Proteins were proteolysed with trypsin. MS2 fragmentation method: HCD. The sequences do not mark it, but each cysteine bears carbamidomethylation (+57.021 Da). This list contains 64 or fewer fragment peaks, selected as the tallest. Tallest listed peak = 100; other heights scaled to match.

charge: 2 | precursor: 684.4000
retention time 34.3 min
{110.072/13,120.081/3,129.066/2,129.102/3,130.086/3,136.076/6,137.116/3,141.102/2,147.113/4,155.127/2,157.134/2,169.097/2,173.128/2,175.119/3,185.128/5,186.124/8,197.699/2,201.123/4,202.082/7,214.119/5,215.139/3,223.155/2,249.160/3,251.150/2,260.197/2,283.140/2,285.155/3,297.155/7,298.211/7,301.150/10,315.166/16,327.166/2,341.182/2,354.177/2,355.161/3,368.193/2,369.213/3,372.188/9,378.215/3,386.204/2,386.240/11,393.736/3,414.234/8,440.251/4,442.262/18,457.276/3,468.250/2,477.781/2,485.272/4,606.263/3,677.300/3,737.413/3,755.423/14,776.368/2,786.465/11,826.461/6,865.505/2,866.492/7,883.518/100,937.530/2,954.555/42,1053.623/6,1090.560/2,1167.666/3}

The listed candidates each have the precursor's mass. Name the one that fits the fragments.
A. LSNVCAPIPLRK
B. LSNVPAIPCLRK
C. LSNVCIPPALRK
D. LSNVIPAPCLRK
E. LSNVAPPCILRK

Choice E (LSNVAPPCILRK).

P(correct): 0.90
Peak assignments: {"129.102": "y1-H2O+", "130.086": "y1-NH3+", "141.102": "int(AP-CO)", "147.113": "y1+", "169.097": "int(AP)", "173.128": "a2+", "186.124": "int(NV-CO)", "201.123": "b2+", "202.082": "int(SN)", "214.119": "int(NV)", "283.140": "int(SNV-H2O)", "285.155": "int(NVA)", "297.155": "b3-H2O+", "301.150": "int(SNV)", "315.166": "b3+", "372.188": "int(SNVA)", "386.240": "a4+", "393.736": "y6++", "414.234": "b4+", "442.262": "y7++", "457.276": "a5+", "468.250": "b5-NH3+", "477.781": "y8++", "485.272": "b5+", "737.413": "int(PPCILR)", "786.465": "y6+", "866.492": "y7-NH3+", "883.518": "y7+", "937.530": "y8-NH3+", "954.555": "y8+", "1053.623": "y9+", "1167.666": "y10+"}